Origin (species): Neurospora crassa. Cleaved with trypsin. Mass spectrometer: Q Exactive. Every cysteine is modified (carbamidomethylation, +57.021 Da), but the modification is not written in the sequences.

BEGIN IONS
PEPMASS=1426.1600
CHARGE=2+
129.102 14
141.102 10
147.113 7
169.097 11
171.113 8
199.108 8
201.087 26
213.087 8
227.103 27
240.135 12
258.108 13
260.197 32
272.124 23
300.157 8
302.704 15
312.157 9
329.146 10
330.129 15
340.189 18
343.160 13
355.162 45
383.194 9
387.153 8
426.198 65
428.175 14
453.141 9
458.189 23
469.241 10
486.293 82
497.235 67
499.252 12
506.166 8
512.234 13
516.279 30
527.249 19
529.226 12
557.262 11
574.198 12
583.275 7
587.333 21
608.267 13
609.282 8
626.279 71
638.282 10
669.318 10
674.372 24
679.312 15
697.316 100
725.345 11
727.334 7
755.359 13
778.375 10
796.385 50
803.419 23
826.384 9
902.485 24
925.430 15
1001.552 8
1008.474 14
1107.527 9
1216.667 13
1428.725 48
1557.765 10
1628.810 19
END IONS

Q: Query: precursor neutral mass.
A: Neutral mass: 2850.305 Da; formula: (m/z − 1.00728) × 2.

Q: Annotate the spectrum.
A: 147.113 y1 +K; 260.197 y2 +L; 486.293 y4 +PE; 674.372 y6 +ST; 803.419 y7 +E; 902.485 y8 +V; 1001.552 y9 +V; 1428.725 y13; 1557.765 y14 +E; 1628.810 y15 +A; 453.141 b4; 129.102 y1-H2O; 169.097 b2-H3PO4; 240.135 b3-H3PO4; 355.162 b4-H3PO4; 426.198 b5-H3PO4; 506.166 b5-H2O; 497.235 b6-H3PO4; 626.279 b7-H3PO4; 697.316 b8-H3PO4; 796.385 b9-H3PO4; 925.430 b10-H3PO4; 171.113 int VA; 199.108 int TP; 201.087 int AE; 213.087 int PD; 227.103 int EP; 258.108 int ADA; 272.124 int AAE; 300.157 int EAV; 329.146 int ADAA; 340.189 int PEL; 343.160 int AAEA; 387.153 int DAAE; 428.175 int PDSQ; 527.249 int PDSQV

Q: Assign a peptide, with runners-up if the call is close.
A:
  S[Phospho]VADAAEAVETVAEPDSQVVESTPELK 99%

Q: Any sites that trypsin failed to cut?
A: No, none.